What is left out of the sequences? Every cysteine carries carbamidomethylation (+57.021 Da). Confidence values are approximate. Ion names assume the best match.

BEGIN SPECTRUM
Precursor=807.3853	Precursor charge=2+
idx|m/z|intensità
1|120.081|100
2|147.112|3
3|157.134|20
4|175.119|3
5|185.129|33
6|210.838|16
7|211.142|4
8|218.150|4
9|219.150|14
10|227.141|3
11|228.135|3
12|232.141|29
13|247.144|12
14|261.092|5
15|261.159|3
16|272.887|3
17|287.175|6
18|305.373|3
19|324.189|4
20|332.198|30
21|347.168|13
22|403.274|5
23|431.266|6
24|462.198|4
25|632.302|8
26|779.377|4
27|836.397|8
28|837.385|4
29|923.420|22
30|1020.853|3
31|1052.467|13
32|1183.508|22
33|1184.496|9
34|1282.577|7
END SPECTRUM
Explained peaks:
ion	m/z
y1	175.119
y2	232.141
y3	347.168
y4	462.198
y6	632.302
y7	779.377
y8	836.397
y9	923.420
y10	1052.467
y11	1183.508
y12	1282.577
b2	185.129
b3	332.198
b4	431.266
a2	157.134
a4	403.274
int FV-CO	219.150
int FV	247.144
int ME	261.092
int LF	261.159
immonium F	120.081
Potential peptides:
1) ALFVMESGFGLDDGR, probability 99%
Modified residues: none | Molecular formula: C71H108N18O23S | Calculated monoisotopic mass: 1612.7555 Da | Bonds covered: 12 of 14 | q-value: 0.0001 | Protein match: Porin (H16_A3284, Q0K6L3) | Residues: 86-100 | Species: Cupriavidus necator | Residues the ladder does not order: A1-L2, G10-L11

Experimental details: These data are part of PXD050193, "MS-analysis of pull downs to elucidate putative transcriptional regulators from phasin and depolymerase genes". organism=Cupriavidus necator H16. Proteolysis was carried out with trypsin. Instrument of acquisition: Q Exactive HF. Multiply charged fragments may be listed at their singly charged m/z, since the data were charge-deconvoluted.